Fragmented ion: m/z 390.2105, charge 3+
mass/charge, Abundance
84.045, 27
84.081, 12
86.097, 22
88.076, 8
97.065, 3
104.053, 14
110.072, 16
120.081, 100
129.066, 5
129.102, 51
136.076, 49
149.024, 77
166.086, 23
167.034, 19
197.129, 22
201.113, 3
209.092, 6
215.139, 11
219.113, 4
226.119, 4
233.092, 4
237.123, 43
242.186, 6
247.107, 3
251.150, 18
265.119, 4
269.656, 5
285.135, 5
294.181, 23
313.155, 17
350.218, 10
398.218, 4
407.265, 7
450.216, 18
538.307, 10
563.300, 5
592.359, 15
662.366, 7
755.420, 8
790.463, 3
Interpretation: TYNKVLHFF (99%)
PTMs: none
Elemental formula: C58H81N13O13
Monoisotopic mass: 1167.6077 Da
Mass error: +1.7 ppm
Share of listed intensity explained: 52%
Cleavages seen: 7 of 8
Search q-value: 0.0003
Measured neutral mass: 1167.610 Da
Interpreted peaks: imm. K-NH3 at 84.081, imm. L/I at 86.097, imm. H at 110.072, imm. F at 120.081, imm. Y at 136.076, y1 at 166.086, a2 at 237.123, b2-H2O at 247.107, int(LH) at 251.150, b2 at 265.119, int(HF) at 285.135, y2 at 313.155, int(VLH) at 350.218, int(LHF) at 398.218, y3 at 450.216, y4 at 563.300, y5 at 662.366, y6 at 790.463

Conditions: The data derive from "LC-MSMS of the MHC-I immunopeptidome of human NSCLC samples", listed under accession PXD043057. Species of origin: Homo sapiens. Recorded for this sample: material: lung tumor tissue; clinical group: non-small cell lung carcinoma; extract: MHC class I immunoprecipitation (W6/32), eluted peptides. The samples were not digested with a protease. The mass spectrometer was orbitrap.